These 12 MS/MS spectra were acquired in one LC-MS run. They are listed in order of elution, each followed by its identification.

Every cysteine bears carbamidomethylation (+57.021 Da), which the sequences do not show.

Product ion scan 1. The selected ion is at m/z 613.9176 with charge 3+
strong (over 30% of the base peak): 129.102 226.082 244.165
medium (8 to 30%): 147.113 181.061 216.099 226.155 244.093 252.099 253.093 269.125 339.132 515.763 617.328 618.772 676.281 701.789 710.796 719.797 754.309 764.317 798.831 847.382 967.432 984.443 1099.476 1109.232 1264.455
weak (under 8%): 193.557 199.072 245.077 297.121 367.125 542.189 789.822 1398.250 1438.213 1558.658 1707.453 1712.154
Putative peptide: ENASSN(deam)HDHDDGASGTPK
Estimated confidence: 0.99
Modifications: deamidation on N6
Protein's organism: Homo sapiens
Order taken from the database: E1-N2, A3-S4, G12-T16
Labelled peaks:
y1-H2O 129.102
y1 147.113
a2 216.099
b2-H2O 226.082
y2-H2O 226.155
b2 244.093
y2 244.165
int N(deam)H 253.093
b3-H2O 297.121
y7 617.328
y12^2 618.772
y13^2 676.281
y14-H2O^2 710.796
y14^2 719.797
y15-H2O^2 754.309
y16-H2O^2 789.822
y16^2 798.831
y9 847.382
y10 984.443
y11 1099.476

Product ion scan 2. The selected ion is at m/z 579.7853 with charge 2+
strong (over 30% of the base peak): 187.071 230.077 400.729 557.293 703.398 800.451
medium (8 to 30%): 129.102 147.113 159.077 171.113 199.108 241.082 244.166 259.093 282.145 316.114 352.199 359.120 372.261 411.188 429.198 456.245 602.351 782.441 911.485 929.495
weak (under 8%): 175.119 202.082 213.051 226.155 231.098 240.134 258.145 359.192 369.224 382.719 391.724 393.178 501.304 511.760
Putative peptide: (carb)-GEEPTTEKPK
Estimated confidence: 0.99
Modifications: carbamylation on the N-terminus
Protein's organism: Homo sapiens
Order taken from the database: G1-E2
Labelled peaks:
y1-H2O 129.102
y1 147.113
int PT-CO 171.113
int PT 199.108
a2 202.082
y2-H2O 226.155
b2 230.077
int TE 231.098
int EK-H2O 240.134
int EE-H2O 241.082
y2 244.166
int EK 258.145
int EE 259.093
y6^2 352.199
b3 359.120
int TEK 359.192
y3 372.261
y7-H2O^2 391.724
y7^2 400.729
int EPTT 429.198
y8-H2O^2 456.245
y4 501.304
int PTTEK 557.293
y5 602.351
y6 703.398
y7-H2O 782.441
y7 800.451
y8-H2O 911.485
y8 929.495

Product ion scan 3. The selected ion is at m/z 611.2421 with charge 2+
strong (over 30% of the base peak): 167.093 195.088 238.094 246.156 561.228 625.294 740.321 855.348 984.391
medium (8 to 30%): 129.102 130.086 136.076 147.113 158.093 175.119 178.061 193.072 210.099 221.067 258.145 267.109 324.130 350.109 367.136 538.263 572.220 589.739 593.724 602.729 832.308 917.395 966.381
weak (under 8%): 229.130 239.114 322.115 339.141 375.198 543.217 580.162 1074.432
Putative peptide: (carb)-GHEDDSYEAR
Estimated confidence: 0.99
Modifications: carbamylation on the N-terminus
Protein's organism: Homo sapiens
Order taken from the database: none
Labelled peaks:
imm(Y) 136.076
y1-NH3 158.093
y1 175.119
a2 210.099
y2-NH3 229.130
b2 238.094
int HE-CO 239.114
y2 246.156
int HE 267.109
a3 339.141
b3 367.136
y3 375.198
y4 538.263
y9^2 561.228
precursor-NH3^2 602.729
y5 625.294
y6 740.321
y7 855.348
y8-H2O 966.381
y8 984.391

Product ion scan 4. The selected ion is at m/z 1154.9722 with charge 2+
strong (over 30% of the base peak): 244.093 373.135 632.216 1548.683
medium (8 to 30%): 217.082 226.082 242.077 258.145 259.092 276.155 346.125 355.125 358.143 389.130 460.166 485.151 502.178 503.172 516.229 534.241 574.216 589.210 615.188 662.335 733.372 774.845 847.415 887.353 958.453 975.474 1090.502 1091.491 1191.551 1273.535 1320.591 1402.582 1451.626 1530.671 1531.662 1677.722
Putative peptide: (carb)-SEENEEPMETDQNAKEEEK
Estimated confidence: 0.99
Modifications: carbamylation on the N-terminus
Protein's organism: Homo sapiens
Order taken from the database: S1-E3, E18-K19
Labelled peaks:
int TD 217.082
int EN-H2O 226.082
b2-H2O 242.077
int EN 244.093
y2-H2O 258.145
int EE 259.092
y2 276.155
int ETD 346.125
int EEN-H2O 355.125
int EPM 358.143
int EEN 373.135
b3 389.130
int EENE 502.178
b4 503.172
y4-H2O 516.229
y4 534.241
int PMETD 574.216
b5-NH3 615.188
b5 632.216
y5 662.335
y6 733.372
y13^2 774.845
y7 847.415
y8-NH3 958.453
y8 975.474
y9 1090.502
y10 1191.551
y11 1320.591
y12 1451.626
y13-H2O 1530.671
y13-NH3 1531.662
y13 1548.683
y14 1677.722

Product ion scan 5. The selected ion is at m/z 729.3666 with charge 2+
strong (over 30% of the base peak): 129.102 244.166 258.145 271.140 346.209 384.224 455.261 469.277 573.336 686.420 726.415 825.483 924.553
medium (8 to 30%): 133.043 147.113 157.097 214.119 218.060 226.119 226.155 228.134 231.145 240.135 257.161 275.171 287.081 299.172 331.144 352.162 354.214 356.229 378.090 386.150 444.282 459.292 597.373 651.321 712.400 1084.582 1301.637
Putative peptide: (carb)-LGCCVVEKPQPK
Estimated confidence: 0.99
Modifications: carbamylation on the N-terminus
Protein's organism: Homo sapiens
Order taken from the database: P9-Q10
Labelled peaks:
a1 129.102
imm(C(cam)) 133.043
y1 147.113
b1 157.097
b2 214.119
y2-H2O 226.155
y2 244.166
y3-H2O 354.214
int GCC 378.090
y4 469.277
y5 597.373
y11^2 651.321
y6 726.415
y7 825.483
y8 924.553
y9 1084.582
y11 1301.637

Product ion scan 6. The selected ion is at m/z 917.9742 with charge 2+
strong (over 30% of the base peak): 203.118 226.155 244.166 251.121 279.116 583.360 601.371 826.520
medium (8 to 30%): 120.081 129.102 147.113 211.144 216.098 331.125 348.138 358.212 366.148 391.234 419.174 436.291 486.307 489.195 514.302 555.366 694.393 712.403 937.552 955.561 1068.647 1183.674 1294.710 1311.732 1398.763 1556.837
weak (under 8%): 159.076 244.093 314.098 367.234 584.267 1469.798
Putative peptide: FMSASQDLEPKPLFPK
Estimated confidence: 0.99
Modifications: none
Protein's organism: Homo sapiens
Order taken from the database: F1-M2, P10-K11, P12-L13
Labelled peaks:
imm(F) 120.081
y1-H2O 129.102
y1 147.113
int SA 159.076
int PL 211.144
int SQ 216.098
y2-H2O 226.155
int QD 244.093
y2 244.166
a2 251.121
b2 279.116
int SQD 331.125
b3-H2O 348.138
int PLF 358.212
b3 366.148
y3 391.234
b4-H2O 419.174
int PKPL 436.291
y4-H2O 486.307
int PKPLF 583.360
y5 601.371
y7 826.520
y8-H2O 937.552
y8 955.561
y9 1068.647
y10 1183.674
y11-NH3 1294.710
y11 1311.732
y12 1398.763
y13 1469.798
y14 1556.837

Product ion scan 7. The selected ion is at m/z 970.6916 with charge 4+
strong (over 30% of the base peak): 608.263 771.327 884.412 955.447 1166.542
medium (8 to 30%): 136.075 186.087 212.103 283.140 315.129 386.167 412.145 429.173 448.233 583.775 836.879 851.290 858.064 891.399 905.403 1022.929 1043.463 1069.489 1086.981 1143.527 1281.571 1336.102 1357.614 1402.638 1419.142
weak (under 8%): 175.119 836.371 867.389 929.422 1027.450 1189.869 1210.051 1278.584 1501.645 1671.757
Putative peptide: (carb)-AAQDIKDEEPGDLGRPKPECEGYDPNALYCICR
Estimated confidence: 0.90
Modifications: carbamylation on the N-terminus
Protein's organism: Homo sapiens
Order taken from the database: A1-A2, Q3-D4, I5-E9, P10-E21, G22-Y23, I31-C32
Labelled peaks:
imm(Y) 136.075
y1 175.119
b2 186.087
int PN 212.103
int PNA 283.140
int AQD 315.129
y5^2 386.167
b4-NH3 412.145
b4 429.173
y3 448.233
y9^2 583.775
y4 608.263
y5 771.327
y6-NH3 867.389
y6 884.412
b24^3 905.403
y7 955.447
b9 1043.463
y8 1069.489
y9 1166.542
b22-NH3^2 1210.051
y10 1281.571
b24^2 1357.614
y24^2 1419.142
y12 1501.645

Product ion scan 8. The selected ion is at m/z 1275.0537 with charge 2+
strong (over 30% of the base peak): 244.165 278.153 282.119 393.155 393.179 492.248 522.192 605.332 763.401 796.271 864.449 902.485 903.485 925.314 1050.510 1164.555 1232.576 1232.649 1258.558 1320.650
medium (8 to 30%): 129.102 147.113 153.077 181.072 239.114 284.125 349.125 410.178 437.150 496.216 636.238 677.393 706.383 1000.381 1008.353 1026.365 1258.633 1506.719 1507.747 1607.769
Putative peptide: (carb)-HTQENCETWGVNGETGTLVDMK
Estimated confidence: 0.99
Modifications: carbamylation on the N-terminus
Protein's organism: Homo sapiens
Order taken from the database: E4-E7, G10-V11, G13-E14
Labelled peaks:
y1-H2O 129.102
y1 147.113
a1 153.077
b1 181.072
y2 278.153
b2 282.119
b3-NH3 393.155
y3 393.179
b3 410.178
y4 492.248
b4-NH3 522.192
y5 605.332
b5-NH3 636.238
y6 706.383
y7 763.401
b6-NH3 796.271
y8 864.449
b7-NH3 925.314
b8-NH3 1026.365
y10 1050.510
y11 1164.555
y13 1320.650
y14 1506.719
y15 1607.769

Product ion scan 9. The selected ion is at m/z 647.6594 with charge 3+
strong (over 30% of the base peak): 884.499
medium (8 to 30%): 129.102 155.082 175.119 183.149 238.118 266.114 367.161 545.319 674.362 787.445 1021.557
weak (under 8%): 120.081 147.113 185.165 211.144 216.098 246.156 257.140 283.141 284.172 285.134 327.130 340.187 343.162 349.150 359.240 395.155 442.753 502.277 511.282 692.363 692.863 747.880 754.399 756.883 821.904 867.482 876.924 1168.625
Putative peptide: (carb)-KQEESQFHPLEWLAR
Estimated confidence: 0.99
Modifications: carbamylation on the N-terminus
Protein's organism: Homo sapiens
Order taken from the database: K1-E3, S5-Q6
Labelled peaks:
imm(F) 120.081
y1 175.119
int PL-CO 183.149
int PL 211.144
int SQ 216.098
y2 246.156
int FH-CO 257.140
b2-NH3 283.141
int FH 285.134
int PLE 340.187
y3 359.240
y7^2 442.753
y8-H2O^2 502.277
y8^2 511.282
y4 545.319
y5 674.362
y11^2 692.363
y11^2+i 692.863
y12-H2O^2 747.880
y12^2 756.883
y6 787.445
y14-NH3^2 876.924
y7 884.499
y8 1021.557
y9 1168.625

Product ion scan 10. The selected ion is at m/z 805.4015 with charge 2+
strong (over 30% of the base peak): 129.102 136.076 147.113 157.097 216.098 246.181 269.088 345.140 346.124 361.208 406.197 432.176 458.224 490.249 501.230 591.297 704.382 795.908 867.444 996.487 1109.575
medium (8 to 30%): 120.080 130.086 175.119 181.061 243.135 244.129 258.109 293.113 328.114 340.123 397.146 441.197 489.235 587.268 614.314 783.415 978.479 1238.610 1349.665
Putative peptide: (carb)-LSQELEYLTEDVK
Estimated confidence: 0.99
Modifications: carbamylation on the N-terminus
Protein's organism: Homo sapiens
Order taken from the database: none
Labelled peaks:
a1 129.102
y1-NH3 130.086
imm(Y) 136.076
y1 147.113
b1 157.097
int SQ 216.098
int EL 243.135
b2 244.129
y2 246.181
int QE 258.109
int EY 293.113
int TED-H2O 328.114
int SQE 345.140
int TED 346.124
y3 361.208
int LEY 406.197
int SQEL 458.224
y4 490.249
b4 501.230
y5 591.297
b5 614.314
y6 704.382
y7 867.444
y8-H2O 978.479
y8 996.487
y9 1109.575
y10 1238.610

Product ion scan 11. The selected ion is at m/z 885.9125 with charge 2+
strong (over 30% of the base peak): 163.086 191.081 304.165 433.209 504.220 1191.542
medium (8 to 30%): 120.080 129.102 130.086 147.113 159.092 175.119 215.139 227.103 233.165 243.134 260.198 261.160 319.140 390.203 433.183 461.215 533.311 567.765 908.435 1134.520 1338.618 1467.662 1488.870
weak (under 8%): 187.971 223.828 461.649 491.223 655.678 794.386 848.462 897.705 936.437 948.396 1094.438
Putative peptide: (carb)-FLEFGPENCTSWIK
Estimated confidence: 0.99
Modifications: carbamylation on the N-terminus
Protein's organism: Homo sapiens
Order taken from the database: P6-E7, C9-T10, S11-W12
Labelled peaks:
imm(F) 120.080
y1-H2O 129.102
y1-NH3 130.086
y1 147.113
imm(W) 159.092
a1 163.086
b1 191.081
int LE-CO 215.139
int PE 227.103
int LE 243.134
y2 260.198
b2 304.165
int LEF 390.203
b3 433.209
y4 533.311
y9^2 567.765
y6 794.386
y7 908.435
y9 1134.520
y10 1191.542
y11 1338.618
y12 1467.662

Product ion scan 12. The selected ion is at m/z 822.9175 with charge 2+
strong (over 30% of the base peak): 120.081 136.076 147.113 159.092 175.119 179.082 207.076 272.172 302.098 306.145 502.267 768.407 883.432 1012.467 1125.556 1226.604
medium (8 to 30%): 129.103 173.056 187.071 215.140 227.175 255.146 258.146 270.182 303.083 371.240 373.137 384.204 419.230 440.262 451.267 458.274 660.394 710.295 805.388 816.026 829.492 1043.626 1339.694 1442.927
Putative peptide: (carb)-YVITIEDFYSVPR
Estimated confidence: 0.99
Modifications: carbamylation on the N-terminus
Protein's organism: Homo sapiens
Order taken from the database: F8-Y9
Labelled peaks:
imm(F) 120.081
imm(Y) 136.076
y1 175.119
a1 179.082
b1 207.076
int IT 215.140
y2-NH3 255.146
y2 272.172
b2 306.145
y3 371.240
b3 419.230
y4-H2O 440.262
y4 458.274
b4-H2O 502.267
y6 768.407
y7 883.432
y8 1012.467
y9 1125.556
y10 1226.604
y11 1339.694

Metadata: Organism(s): Homo sapiens. Digestion of the proteins employed trypsin. Frag. method: HCD.